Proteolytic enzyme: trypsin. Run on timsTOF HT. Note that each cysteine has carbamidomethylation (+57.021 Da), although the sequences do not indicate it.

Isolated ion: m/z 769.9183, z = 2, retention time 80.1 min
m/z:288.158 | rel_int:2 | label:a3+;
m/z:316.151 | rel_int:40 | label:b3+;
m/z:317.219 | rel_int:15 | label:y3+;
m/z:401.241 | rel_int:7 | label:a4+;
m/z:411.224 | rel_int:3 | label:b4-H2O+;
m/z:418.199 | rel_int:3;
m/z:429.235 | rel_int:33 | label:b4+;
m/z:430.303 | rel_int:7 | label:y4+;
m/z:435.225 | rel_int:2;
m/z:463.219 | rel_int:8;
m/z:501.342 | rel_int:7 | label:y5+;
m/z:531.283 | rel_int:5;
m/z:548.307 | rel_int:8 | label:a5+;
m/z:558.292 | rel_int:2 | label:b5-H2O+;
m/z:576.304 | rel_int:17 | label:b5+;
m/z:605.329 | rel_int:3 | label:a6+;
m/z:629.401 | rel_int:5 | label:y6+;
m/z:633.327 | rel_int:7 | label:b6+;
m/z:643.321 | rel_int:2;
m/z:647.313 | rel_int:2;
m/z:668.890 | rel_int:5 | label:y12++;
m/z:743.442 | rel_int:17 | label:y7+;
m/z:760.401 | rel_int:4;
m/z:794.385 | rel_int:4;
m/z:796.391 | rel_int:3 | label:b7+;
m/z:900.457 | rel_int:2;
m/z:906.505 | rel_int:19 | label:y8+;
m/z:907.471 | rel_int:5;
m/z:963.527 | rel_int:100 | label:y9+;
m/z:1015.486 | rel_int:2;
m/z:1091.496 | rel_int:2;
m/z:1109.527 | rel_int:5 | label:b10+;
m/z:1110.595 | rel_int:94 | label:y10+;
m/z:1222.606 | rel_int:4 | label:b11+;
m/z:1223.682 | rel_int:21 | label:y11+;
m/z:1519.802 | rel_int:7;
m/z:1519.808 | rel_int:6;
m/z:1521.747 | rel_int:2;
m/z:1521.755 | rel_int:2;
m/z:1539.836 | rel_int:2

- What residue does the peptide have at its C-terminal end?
  Lysine, written K.

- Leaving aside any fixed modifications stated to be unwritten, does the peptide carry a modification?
  None to report.

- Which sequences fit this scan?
  #1 SDLLFGYNQAILGK (firm, 99%)

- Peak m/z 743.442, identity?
  mz=743.442; ion=y7+; description=the last 7 residues (NQAILGK), charge 1+